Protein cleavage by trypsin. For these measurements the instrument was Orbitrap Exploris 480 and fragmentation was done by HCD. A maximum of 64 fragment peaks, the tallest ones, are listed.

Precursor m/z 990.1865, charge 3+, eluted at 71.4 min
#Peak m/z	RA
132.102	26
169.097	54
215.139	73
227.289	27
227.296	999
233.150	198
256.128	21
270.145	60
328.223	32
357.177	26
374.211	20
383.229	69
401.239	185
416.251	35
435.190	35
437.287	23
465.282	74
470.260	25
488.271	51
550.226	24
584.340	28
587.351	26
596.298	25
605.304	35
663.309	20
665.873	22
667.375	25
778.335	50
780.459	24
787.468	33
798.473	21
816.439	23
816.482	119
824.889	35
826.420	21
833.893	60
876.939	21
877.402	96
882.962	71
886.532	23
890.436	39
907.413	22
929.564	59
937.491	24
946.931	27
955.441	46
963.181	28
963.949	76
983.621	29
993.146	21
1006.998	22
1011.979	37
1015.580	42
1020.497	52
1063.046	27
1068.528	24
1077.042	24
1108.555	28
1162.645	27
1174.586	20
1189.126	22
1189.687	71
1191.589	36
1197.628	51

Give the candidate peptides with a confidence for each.
IITHPNFNGNTLDNDIM[+15.9949]LIKLSSPATL, 0.99

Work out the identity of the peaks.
[(132.102, "y1 +L"), (233.150, "y2 +T"), (401.239, "y4 +PA"), (488.271, "y5 +S"), (816.482, "y8 +KLS"), (929.564, "y9 +I"), (1189.687, "y11 +M[+15.9949]L"), (328.223, "b3 +IIT"), (465.282, "b4 +H"), (937.491, "b8"), (1108.555, "b10 +GN"), (605.304, "b11^2+ +T"), (833.893, "b15^2+"), (890.436, "b16^2+ +I"), (963.949, "b17^2+ +M[+15.9949]"), (1020.497, "b18^2+ +L"), (1077.042, "b19^2+ +I"), (1197.628, "b21^2+ +KL"), (215.139, "y2-H2O"), (383.229, "y4-H2O"), (470.260, "y5-H2O"), (798.473, "y8-H2O"), (1191.589, "b11-H2O"), (596.298, "b11-H2O^2+"), (824.889, "b15-H2O^2+"), (955.441, "b17-NH3^2+"), (1011.979, "b18-NH3^2+"), (1068.528, "b19-NH3^2+"), (437.287, "a4"), (169.097, "PA internal"), (256.128, "SPA internal"), (270.145, "PAT internal"), (357.177, "SPAT internal"), (374.211, "IM[+15.9949]L internal"), (416.251, "KLSS internal")]

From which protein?
Trypsin (P00761, Sus scrofa), residues 78 to 104.